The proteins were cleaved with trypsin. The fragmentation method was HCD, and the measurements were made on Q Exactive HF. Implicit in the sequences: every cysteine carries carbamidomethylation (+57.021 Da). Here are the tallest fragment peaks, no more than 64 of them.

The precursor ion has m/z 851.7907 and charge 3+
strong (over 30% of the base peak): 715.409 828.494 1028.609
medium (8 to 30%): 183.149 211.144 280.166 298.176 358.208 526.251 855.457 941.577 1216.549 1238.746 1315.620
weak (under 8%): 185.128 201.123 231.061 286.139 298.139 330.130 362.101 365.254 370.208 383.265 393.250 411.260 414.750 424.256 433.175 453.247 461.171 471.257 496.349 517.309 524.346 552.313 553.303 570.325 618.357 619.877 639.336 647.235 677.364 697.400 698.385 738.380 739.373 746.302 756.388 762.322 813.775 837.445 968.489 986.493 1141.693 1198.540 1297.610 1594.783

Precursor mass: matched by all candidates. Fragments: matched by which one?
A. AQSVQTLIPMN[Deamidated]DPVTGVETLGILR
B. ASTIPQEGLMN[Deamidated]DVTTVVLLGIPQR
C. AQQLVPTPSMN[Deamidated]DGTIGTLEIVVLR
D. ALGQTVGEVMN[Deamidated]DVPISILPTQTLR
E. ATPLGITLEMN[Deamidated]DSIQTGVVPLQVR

Answer: D (ALGQTVGEVMN[Deamidated]DVPISILPTQTLR). b and y ions matched to peaks: 0 for A, 1 for B, 0 for C, 20 for D and 0 for E.

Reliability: highly likely, 95%
Ion assignments:
mz,ion
183.15,internal PI-CO
185.13,b2
201.12,internal TV
211.14,internal PI
231.06,internal N[Deamidated]D
280.17,internal PIS-H2O
286.14,internal VGE
298.18,internal PIS
330.13,internal N[Deamidated]DV
358.21,y6^2
362.10,internal MN[Deamidated]D
370.21,b4
411.26,internal PISI
414.75,y7^2
453.25,b5-H2O
461.17,internal VMN[Deamidated]D
471.26,b5
517.31,y4
524.35,internal PISIL
552.31,b6-H2O
553.30,b6-NH3
570.33,b6
618.36,y5
619.88,y11^2
697.40,y6-H2O
698.39,y6-NH3
715.41,y6
738.38,b8-H2O
756.39,b8
828.49,y7
837.45,b9-H2O
855.46,b9
941.58,y8
968.49,b10-H2O
986.49,b10
1028.61,y9
1141.69,y10
1198.54,b12-H2O
1216.55,b12
1238.75,y11
1297.61,b13-H2O
1315.62,b13
1594.78,b16-H2O